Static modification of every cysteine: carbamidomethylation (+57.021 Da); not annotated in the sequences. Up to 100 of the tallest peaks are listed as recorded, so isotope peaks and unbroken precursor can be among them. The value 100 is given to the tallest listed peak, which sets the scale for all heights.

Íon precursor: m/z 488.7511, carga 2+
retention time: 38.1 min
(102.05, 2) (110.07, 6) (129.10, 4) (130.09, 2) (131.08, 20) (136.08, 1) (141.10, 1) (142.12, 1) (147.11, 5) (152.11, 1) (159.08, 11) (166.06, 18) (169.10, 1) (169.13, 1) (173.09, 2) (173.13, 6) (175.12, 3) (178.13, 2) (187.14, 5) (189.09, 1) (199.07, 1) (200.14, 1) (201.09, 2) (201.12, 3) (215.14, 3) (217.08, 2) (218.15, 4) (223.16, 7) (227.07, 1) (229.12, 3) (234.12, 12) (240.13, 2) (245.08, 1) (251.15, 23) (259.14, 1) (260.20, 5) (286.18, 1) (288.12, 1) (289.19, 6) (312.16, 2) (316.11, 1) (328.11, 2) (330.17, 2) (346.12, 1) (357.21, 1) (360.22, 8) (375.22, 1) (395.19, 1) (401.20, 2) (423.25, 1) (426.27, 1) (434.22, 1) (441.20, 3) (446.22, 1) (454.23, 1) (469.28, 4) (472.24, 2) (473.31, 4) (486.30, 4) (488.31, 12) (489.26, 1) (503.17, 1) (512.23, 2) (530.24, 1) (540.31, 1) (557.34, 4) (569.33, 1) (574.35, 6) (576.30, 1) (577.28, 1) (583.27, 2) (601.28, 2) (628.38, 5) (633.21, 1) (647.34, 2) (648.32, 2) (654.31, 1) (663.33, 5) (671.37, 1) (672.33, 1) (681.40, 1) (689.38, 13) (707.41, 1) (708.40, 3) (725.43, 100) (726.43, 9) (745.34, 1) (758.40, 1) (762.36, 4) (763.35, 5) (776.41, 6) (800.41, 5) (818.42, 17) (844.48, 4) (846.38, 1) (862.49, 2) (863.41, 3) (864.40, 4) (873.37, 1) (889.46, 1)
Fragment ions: 131.08: a2, 818.42: y8, 689.38: y7, 159.08: b2, 360.22: y4, 289.19: y3, 574.35: y6, 147.11: y1, 800.41: y8-H2O, 473.31: y5, 129.10: y1-H2O, 218.15: y2, 201.12: y2-NH3, 401.20: y8-NH3++, 102.05: Imm-E, 330.17: int DTL, 130.09: y1-NH3, 312.16: int DTL-H2O, 328.11: int EDT-H2O, 346.12: int EDT, 889.46: y9, 288.12: b3, 671.37: y7-H2O, 286.18: int TLA, 357.21: int TLAA, 200.14: y2-H2O, 316.11: int AED
Matches:
1. SAEDTLAAAK, secure, 99%
Formula: C40H69N11O17 | Share of listed intensity explained: 28% | Cleavages seen: 9 of 9

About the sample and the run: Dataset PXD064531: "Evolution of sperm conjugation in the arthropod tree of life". Sample conditions: organism: Cuerna striata; material: spermatostyles (pooled from several males); extract: SDS-PAGE gel slice, in-gel tryptic digest; fraction: gel slice 4. The proteins were cleaved with trypsin. The instrument in this experiment was Orbitrap Fusion Lumos.